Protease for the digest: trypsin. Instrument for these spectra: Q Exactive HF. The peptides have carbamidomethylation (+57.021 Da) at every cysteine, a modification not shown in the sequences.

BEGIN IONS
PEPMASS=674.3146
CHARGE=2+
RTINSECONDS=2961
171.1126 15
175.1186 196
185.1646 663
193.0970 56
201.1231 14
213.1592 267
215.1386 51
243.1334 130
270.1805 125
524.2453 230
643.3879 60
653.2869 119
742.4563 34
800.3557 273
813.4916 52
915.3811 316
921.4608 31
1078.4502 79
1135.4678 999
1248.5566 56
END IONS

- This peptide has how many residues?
  11 residues in total.

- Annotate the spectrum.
  175.12,y1 +R
524.25,y4 +GYE
653.29,y5 +E
800.36,y6 +F
915.38,y7 +D
1078.45,y8 +Y
1135.47,y9 +G
1248.56,y10 +L
213.16,b2 +VL
270.18,b3 +G
185.16,a2
171.11,internal LG

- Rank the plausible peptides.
  VLGYDFEGYER
Probability correct: 99%